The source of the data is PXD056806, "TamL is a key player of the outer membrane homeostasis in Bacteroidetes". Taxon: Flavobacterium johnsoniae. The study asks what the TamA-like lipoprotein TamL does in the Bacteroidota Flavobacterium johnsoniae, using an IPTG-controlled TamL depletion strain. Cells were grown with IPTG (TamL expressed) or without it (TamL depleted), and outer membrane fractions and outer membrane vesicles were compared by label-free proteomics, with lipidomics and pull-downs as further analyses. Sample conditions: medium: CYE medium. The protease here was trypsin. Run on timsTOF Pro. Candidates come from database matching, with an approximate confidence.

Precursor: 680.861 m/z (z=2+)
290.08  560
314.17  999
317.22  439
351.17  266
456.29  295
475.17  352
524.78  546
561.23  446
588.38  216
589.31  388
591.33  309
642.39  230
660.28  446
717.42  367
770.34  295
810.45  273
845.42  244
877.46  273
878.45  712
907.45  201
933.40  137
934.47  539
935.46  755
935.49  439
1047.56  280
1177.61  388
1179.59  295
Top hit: LAELGC[Carbamidomethyl]EGTIIGK, probability 99%
Molecular formula: C58H101N15O20S; Calculated mass: 1359.7068 Da; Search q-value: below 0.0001; Protein: 1-(5-phosphoribosyl)-5-[(5-phosphoribosylamino)methylideneamino] imidazole-4-carboxamide isomerase (hisA, A5FFX7); Residues: 210-222; Neutral mass: 1359.707 Da
Explained peaks: 314.17 b3, 317.22 y3, 588.38 y6, 717.42 y7, 877.46 y8, 934.47 y9, 1047.56 y10